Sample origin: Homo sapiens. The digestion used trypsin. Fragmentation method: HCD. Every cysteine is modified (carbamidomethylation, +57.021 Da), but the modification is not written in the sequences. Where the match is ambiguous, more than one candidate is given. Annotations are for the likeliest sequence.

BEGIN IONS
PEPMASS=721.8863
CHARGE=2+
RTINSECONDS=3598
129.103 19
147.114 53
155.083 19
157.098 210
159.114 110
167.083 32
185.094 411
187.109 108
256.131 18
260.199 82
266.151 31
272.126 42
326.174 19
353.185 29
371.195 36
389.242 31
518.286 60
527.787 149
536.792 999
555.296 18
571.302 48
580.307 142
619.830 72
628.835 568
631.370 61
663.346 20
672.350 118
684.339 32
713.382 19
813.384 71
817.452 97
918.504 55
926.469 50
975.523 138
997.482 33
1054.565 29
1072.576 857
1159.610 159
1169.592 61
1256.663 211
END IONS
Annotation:
y1 147.114
y2 260.199
y3 389.242
y4 518.286
y5 631.370
y6 817.452
y7 918.504
y8 975.523
y9 1072.576
y9++ 536.792
y10 1159.610
y10++ 580.307
y11 1256.663
y11++ 628.835
y12++ 672.350
b2 187.109
b4 371.195
y1-H2O 129.103
y9-H2O 1054.565
y9-H2O++ 527.787
y10-H2O++ 571.302
y11-H2O++ 619.830
y12-H2O++ 663.346
b3-H2O 266.151
b4-H2O 353.185
a2 159.114
internal PG 155.083
internal SP-CO 157.098
internal SP-H2O 167.083
internal SP 185.094
internal PGT 256.131
internal SPS 272.126
internal PGTWL 555.296
internal PGTWLE 684.339
Suggested sequence: VSPSPGTWLEEIK [secure]
Formula: C66H103N15O21; Theoretical neutral mass: 1441.7453 Da; Backbone bonds with an ion: 12 of 12; Taxon: Homo sapiens